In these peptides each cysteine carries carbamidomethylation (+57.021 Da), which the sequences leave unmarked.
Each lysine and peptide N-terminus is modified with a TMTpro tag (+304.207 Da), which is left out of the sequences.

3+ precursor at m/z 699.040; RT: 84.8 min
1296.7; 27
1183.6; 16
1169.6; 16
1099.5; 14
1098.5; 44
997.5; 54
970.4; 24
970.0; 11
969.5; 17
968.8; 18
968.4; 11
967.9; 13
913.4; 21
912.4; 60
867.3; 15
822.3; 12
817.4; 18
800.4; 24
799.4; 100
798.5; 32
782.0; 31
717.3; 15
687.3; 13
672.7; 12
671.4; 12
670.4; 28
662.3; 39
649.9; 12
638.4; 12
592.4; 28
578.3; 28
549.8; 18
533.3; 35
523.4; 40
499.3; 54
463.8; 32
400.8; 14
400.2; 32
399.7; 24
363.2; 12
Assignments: 363.2 = y3, 400.2 = y7²⁺, 463.8 = b5²⁺, 499.3 = b6²⁺, 523.4 = b2, 533.3 = y5, 549.8 = y9²⁺, 592.4 = b7²⁺, 662.3 = y6, 670.4 = b3, 671.4 = b3 13C, 717.3 = b9²⁺, 782.0 = b10²⁺, 798.5 = b4, 799.4 = y7, 800.4 = y7 13C, 817.4 = b11²⁺, 822.3 = y14²⁺, 867.3 = b12²⁺, 912.4 = y8, 913.4 = y8 13C, 969.5 = a6, 997.5 = b6, 1098.5 = y9, 1099.5 = y9 13C, 1169.6 = y10, 1183.6 = b7, 1296.7 = b8
ID: FAFQQAWLHEAVSTR
Estimated probability: 99%
Lower-ranked matches: none
Mods: only the fixed ones
Chemical formula: C91[13C]7H144N24[15N]2O25
Calculated mass: 2094.0971 Da
Explained intensity: 81%
Bonds covered: 12 of 14
Precursor neutral mass: 2094.098 Da

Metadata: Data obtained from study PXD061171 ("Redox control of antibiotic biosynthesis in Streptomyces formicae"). Organism(s): Streptomyces formicae. Experimental condition: material: whole-cell biomass; medium: SFM agar; time: 5 days growth. Protease used: trypsin. Instrument: Orbitrap Eclipse (fragmentation by CID). MS2 resolution: low (0.5 m/z tolerance).